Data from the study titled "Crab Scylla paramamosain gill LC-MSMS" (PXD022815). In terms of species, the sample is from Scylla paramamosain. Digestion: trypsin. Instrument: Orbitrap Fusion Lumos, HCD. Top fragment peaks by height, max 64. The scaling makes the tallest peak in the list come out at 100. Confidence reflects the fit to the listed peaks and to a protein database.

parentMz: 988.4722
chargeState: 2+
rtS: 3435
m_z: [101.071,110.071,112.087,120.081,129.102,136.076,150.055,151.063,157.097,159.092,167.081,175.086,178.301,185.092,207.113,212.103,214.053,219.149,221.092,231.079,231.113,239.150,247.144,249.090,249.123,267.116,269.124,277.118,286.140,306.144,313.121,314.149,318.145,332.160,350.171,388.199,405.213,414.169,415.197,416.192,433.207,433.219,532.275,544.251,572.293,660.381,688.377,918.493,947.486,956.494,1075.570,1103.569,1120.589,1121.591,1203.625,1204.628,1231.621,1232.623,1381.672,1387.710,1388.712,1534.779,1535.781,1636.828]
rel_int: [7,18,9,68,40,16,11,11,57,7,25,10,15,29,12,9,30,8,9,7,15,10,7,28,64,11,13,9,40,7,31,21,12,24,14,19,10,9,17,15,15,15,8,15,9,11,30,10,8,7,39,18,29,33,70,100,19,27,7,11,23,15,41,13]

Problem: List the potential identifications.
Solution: GVEFVRPGGGFQPSFTM(ox)F
Probability: 99%

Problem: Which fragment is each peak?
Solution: 101.071 -> immonium Q, 112.087 -> immonium R-NH3, 120.081 -> immonium F, 129.102 -> a2, 157.097 -> b2, 212.103 -> PGG internal, 249.123 -> y2-CH4SO, 269.124 -> PGGG internal, 286.140 -> b3, 313.121 -> y2, 314.149 -> PSF-H2O internal, 332.160 -> PSF internal, 350.171 -> y3-CH4SO, 405.213 -> a4, 414.169 -> y3, 415.197 -> b4-H2O, 416.192 -> PGGGF internal, 433.207 -> b4, 532.275 -> b5, 544.251 -> PGGGFQ internal, 660.381 -> a6, 688.377 -> b6, 956.494 -> b10, 1075.570 -> a11, 1103.569 -> b11, 1203.625 -> a12, 1204.628 -> a12 M+1, 1231.621 -> b12, 1232.623 -> b12 M+1

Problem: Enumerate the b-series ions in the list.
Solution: b2, b3, b4, b5, b6, b10, b11 and b12.

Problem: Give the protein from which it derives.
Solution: Glutathione peroxidase (O3P69_016323, A0AAW0TE57), residues 36 to 53.